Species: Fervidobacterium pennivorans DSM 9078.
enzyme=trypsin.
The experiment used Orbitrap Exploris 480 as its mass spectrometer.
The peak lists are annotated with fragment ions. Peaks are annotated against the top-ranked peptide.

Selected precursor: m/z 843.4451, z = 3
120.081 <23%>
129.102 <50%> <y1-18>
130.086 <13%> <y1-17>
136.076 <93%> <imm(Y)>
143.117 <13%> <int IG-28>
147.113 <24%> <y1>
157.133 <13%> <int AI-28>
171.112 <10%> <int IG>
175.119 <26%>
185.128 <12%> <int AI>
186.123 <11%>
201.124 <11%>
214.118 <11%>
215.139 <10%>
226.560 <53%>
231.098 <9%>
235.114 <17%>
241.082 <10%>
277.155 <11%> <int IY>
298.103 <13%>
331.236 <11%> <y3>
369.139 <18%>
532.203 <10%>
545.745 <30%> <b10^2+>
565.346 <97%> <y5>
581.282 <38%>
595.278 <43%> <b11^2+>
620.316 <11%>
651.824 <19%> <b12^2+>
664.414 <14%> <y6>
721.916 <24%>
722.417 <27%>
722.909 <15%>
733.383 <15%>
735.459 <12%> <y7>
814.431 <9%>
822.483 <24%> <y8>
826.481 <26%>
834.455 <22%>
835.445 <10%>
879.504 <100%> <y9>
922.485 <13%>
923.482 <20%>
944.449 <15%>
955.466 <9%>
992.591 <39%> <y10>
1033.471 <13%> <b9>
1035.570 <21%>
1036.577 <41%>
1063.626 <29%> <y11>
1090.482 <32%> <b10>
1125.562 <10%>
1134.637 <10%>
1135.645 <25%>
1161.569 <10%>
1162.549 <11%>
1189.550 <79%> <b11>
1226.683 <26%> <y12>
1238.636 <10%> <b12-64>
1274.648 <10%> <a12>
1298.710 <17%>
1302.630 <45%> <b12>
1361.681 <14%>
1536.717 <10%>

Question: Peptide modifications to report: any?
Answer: Yes. The peptide carries the following: oxidation on M1.

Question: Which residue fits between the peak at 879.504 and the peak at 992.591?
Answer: That is a gap of 113.087, so it matches leucine or isoleucine (L/I) (residue mass 113.084).

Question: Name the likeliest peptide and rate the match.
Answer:
1. M(ox)DILRDGTDGVIYAIGSAVPHALK - 99%

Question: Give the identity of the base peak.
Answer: The ion y9 accounts for m/z 879.504: the last 9 residues (GSAVPHALK), charge 1+.